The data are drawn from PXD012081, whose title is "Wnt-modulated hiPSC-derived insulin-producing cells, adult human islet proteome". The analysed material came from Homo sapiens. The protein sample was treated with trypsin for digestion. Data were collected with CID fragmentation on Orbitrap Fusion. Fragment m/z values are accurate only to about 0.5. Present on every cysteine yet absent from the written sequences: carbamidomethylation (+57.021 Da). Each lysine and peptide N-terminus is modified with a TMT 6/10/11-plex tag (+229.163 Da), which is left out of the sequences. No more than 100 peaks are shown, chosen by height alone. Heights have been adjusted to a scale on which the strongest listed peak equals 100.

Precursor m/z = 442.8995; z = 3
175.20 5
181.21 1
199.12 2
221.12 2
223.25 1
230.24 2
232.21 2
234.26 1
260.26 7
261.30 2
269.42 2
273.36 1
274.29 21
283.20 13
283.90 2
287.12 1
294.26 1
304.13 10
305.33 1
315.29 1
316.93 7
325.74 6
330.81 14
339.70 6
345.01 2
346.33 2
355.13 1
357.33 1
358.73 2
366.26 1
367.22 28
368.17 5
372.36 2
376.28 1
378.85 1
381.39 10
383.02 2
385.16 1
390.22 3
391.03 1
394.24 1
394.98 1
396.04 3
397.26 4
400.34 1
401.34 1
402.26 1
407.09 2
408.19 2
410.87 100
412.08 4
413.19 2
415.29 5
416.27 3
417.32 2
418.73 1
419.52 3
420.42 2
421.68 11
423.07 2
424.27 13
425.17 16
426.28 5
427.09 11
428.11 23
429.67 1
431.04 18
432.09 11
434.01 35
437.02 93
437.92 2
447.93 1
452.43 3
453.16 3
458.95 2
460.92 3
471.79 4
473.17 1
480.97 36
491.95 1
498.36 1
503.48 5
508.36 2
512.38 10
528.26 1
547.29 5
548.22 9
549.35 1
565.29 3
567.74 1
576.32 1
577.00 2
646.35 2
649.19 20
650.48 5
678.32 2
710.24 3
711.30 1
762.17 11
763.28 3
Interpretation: HPTITDEER (prob. 0.99)
Calculated mass: 1325.6778 Da; Error: -0.9 ppm; Cleavages seen: 6 of 8; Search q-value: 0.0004; Protein: Vesicular glutamate transporter 2 (SLC17A6, Q9P2U8); Residues: 271-279
Matched peaks: y1+ 175.20; b3++ 283.20; y2+ 304.13; b4-H2O++ 330.81; b4++ 339.70; b1+ 367.22; b1+ isotope 368.17; b5-H2O++ or y6++ 381.39; b5++ 390.22; prec-H2O+++ 437.02; y8++ 480.97; b7++ 512.38; b3-H2O+ 547.29; y4+ 548.22; y4+ isotope 549.35; b3+ 565.29; y5+ 649.19